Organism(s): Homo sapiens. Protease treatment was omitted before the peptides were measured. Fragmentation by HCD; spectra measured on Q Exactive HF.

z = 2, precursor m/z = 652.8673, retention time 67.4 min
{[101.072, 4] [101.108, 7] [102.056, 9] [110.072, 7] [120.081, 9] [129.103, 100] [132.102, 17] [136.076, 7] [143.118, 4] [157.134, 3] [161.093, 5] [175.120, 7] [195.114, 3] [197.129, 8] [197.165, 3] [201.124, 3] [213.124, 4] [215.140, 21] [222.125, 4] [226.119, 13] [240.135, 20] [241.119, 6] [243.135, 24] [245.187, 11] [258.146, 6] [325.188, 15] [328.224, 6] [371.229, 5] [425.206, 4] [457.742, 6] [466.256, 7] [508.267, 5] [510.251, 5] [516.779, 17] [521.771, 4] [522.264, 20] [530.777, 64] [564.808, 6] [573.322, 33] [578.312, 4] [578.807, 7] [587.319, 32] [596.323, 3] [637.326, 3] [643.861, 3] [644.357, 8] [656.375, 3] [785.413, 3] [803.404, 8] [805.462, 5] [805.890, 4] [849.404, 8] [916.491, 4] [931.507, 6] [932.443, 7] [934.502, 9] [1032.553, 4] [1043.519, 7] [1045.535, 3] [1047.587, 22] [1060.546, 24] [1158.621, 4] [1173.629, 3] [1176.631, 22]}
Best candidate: KEIERFQEIL
Confidence in the match: confident, 99%
Modifications: none
Molecular formula: C59H97N15O18
Theoretical neutral mass: 1303.7136 Da
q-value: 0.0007
Protein match: Kinesin-like protein KIF18A (KIF18A, Q8NI77)
Location: 417-426
Measured neutral mass: 1303.720 Da
Residues the ladder does not order: F6-Q7
Ions assigned: 530.777 is b8²⁺, 587.319 is b9²⁺, 1060.546 is b8, 243.135 is internal-EI, 1176.631 is y9, 1047.587 is y8, 215.140 is internal-EI-CO, 240.135 is b2-H2O, 522.264 is b8-NH3²⁺, 132.102 is y1, 245.187 is y2, 120.081 is imm. F, 934.502 is y7, 102.056 is imm. E, 644.357 is p-NH3²⁺, 466.256 is b7²⁺, 1043.519 is b8-NH3, 578.807 is b9-NH3²⁺, 101.108 is a1, 258.146 is b2, 457.742 is b7-NH3²⁺, 931.507 is b7, 241.119 is b2-NH3, 805.462 is y6, 371.229 is b3, 578.312 is b9-H2O²⁺, 1158.621 is y9-H2O, 101.072 is imm. Q, 521.771 is b8-H2O²⁺, 1032.553 is a8, 916.491 is y7-H2O, 656.375 is b5, 1173.629 is b9, 643.861 is p-H2O²⁺